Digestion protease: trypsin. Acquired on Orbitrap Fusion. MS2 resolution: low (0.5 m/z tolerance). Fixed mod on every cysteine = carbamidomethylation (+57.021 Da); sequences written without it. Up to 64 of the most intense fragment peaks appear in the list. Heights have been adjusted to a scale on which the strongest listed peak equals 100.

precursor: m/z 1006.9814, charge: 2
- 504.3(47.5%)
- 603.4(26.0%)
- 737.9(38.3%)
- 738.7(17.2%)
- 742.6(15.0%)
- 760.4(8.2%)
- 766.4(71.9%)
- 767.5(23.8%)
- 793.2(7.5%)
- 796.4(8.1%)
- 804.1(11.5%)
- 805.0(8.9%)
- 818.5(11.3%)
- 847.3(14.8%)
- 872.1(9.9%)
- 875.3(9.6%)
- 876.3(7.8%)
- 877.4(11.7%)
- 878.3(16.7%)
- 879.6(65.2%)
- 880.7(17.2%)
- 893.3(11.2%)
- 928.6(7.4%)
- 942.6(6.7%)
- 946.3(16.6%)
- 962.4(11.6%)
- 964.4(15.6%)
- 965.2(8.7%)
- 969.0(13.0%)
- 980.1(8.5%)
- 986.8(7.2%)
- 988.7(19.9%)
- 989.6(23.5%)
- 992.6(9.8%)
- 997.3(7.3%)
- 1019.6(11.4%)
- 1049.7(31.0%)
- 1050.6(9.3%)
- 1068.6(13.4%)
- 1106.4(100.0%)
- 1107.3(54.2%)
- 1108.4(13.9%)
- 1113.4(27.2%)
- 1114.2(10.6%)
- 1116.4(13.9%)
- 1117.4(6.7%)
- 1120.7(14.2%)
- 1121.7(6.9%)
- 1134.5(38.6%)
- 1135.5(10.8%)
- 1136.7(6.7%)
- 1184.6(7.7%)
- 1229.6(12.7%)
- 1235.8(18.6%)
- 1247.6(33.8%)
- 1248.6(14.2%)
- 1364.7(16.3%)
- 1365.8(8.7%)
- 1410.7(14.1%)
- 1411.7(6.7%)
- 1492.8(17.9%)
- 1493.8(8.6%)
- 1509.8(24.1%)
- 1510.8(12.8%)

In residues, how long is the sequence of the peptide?
It has 18 residues.

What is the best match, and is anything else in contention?
EEYVQEDAGIIYVGSANR - very strong, 99%

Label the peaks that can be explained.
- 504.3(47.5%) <y5>
- 603.4(26.0%) <y6>
- 737.9(38.3%) <y14-H2O^2+>
- 738.7(17.2%) <unassigned>
- 742.6(15.0%) <unassigned>
- 760.4(8.2%) <b6-H2O>
- 766.4(71.9%) <y7>
- 767.5(23.8%) <y7 isotope>
- 793.2(7.5%) <unassigned>
- 796.4(8.1%) <y15^2+>
- 804.1(11.5%) <unassigned>
- 805.0(8.9%) <unassigned>
- 818.5(11.3%) <unassigned>
- 847.3(14.8%) <unassigned>
- 872.1(9.9%) <unassigned>
- 875.3(9.6%) <b7-H2O>
- 876.3(7.8%) <unassigned>
- 877.4(11.7%) <unassigned>
- 878.3(16.7%) <y16^2+>
- 879.6(65.2%) <y8>
- 880.7(17.2%) <y8 isotope>
- 893.3(11.2%) <b7>
- 928.6(7.4%) <unassigned>
- 942.6(6.7%) <y17^2+>
- 946.3(16.6%) <unassigned>
- 962.4(11.6%) <unassigned>
- 964.4(15.6%) <b8>
- 965.2(8.7%) <b8 isotope>
- 969.0(13.0%) <unassigned>
- 980.1(8.5%) <unassigned>
- 986.8(7.2%) <unassigned>
- 988.7(19.9%) <unassigned>
- 989.6(23.5%) <unassigned>
- 992.6(9.8%) <y9>
- 997.3(7.3%) <unassigned>
- 1019.6(11.4%) <unassigned>
- 1049.7(31.0%) <y10>
- 1050.6(9.3%) <y10 isotope>
- 1068.6(13.4%) <unassigned>
- 1106.4(100.0%) <unassigned>
- 1107.3(54.2%) <unassigned>
- 1108.4(13.9%) <unassigned>
- 1113.4(27.2%) <unassigned>
- 1114.2(10.6%) <unassigned>
- 1116.4(13.9%) <unassigned>
- 1117.4(6.7%) <unassigned>
- 1120.7(14.2%) <y11>
- 1121.7(6.9%) <y11 isotope>
- 1134.5(38.6%) <b10>
- 1135.5(10.8%) <b10 isotope>
- 1136.7(6.7%) <unassigned>
- 1184.6(7.7%) <unassigned>
- 1229.6(12.7%) <b11-H2O>
- 1235.8(18.6%) <y12>
- 1247.6(33.8%) <b11>
- 1248.6(14.2%) <b11 isotope>
- 1364.7(16.3%) <y13>
- 1365.8(8.7%) <y13 isotope>
- 1410.7(14.1%) <b12>
- 1411.7(6.7%) <b12 isotope>
- 1492.8(17.9%) <y14>
- 1493.8(8.6%) <y14 isotope>
- 1509.8(24.1%) <b13>
- 1510.8(12.8%) <b13 isotope>

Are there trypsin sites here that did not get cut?
Missed sites: 0.

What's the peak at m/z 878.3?
Ion y16^2+ is the peak at m/z 878.3: the last 16 residues (YVQEDAGIIYVGSANR), charge 2+.

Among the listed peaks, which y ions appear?
y5, y6, y7, y8, y9, y10, y11, y12, y13, y14, y15, y16 and y17.

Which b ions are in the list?
b7, b8, b10, b11, b12 and b13.